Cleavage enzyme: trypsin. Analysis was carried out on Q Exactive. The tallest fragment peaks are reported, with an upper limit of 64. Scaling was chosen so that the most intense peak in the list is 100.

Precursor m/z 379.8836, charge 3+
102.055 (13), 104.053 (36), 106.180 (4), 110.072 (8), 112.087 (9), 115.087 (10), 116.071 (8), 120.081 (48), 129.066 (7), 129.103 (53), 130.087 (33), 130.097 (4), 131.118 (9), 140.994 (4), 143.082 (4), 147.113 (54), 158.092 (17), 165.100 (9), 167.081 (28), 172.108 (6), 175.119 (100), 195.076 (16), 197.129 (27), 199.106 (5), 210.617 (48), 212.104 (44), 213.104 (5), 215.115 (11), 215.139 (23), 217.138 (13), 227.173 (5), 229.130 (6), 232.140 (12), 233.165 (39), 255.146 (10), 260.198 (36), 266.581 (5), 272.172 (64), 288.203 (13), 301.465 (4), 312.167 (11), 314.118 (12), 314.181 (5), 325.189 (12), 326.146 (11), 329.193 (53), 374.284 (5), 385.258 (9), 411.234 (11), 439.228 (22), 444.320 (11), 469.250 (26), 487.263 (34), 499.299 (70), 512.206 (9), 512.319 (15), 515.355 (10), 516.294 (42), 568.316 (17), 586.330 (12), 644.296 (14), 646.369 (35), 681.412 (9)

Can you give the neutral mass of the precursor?
Mass (neutral) 1136.629 Da, computed as (m/z − 1.00728) × 3.

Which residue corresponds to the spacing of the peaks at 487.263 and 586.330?
The gap equals 99.067 and corresponds to valine (V), which has a residue mass of 99.068.

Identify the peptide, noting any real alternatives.
1. NPNIIVGTPGR (prob. 99%)

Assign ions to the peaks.
mz,ion
175.119,y1
329.193,y3
212.104,b2
487.263,y5
469.250,y5-H2O
439.228,b4
568.316,y6-H2O
158.092,y1-NH3
195.076,b2-NH3
325.189,internal PNI
586.330,y6
232.140,y2
312.167,y3-NH3
215.115,y2-NH3
326.146,b3
411.234,a4
165.100,y3^2+
112.087,imm R-NH3

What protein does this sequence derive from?
DEAD-box ATP-dependent RNA helicase CshA (cshA, P96614), residues 121 to 131.